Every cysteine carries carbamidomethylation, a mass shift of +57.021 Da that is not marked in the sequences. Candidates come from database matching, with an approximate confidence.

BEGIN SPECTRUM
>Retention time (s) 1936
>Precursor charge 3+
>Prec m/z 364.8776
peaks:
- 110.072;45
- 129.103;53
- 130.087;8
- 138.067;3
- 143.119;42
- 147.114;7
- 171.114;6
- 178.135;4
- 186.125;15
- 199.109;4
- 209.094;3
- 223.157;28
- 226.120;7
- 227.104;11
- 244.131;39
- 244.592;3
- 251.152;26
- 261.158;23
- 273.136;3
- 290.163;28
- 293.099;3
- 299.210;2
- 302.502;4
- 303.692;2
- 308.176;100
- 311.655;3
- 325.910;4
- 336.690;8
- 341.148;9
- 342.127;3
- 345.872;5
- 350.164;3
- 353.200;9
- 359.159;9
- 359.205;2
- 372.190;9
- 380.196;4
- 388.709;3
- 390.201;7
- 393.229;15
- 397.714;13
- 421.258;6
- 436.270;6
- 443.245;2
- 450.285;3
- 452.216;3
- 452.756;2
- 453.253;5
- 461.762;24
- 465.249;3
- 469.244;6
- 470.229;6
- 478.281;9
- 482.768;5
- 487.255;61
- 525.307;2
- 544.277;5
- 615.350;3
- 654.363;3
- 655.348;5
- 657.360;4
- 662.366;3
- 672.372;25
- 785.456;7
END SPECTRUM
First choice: GLHIGKPENK - confident
Share of listed intensity explained: 87% | Bonds covered: 9 of 9 | From protein: Short/branched chain specific acyl-CoA dehydrogenase, mitochondrial (ACADSB, P45954) | Observed mass: 1091.611 Da
Peak assignments: 147.11 y1, 261.16 y2, 390.20 y3, 487.26 y4, 244.13 y4²⁺, 615.35 y5, 672.37 y6, 336.69 y6²⁺, 785.46 y7, 393.23 y7²⁺, 461.76 y8²⁺, 345.87 y9³⁺, 171.11 b2, 308.18 b3, 421.26 b4, 478.28 b5, 303.69 b6²⁺, 129.10 y1-H2O, 130.09 y1-NH3, 372.19 y3-H2O, 469.24 y4-H2O, 470.23 y4-NH3, 654.36 y6-H2O, 655.35 y6-NH3, 452.76 y8-H2O²⁺, 453.25 y8-NH3²⁺, 290.16 b3-H2O, 465.25 b9-NH3²⁺, 143.12 a2, 450.29 a5, 359.21 prec-NH3³⁺, 186.13 int(GK), 199.11 int(PE-CO), 209.09 int(PE-H2O), 223.16 int(LH-CO), 227.10 int(PE), 251.15 int(LH), 299.21 int(IGK), 341.15 int(PEN), 436.27 int(HIGK), 110.07 immonium H

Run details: The sample material stems from Homo sapiens. Fragment ions were generated by HCD.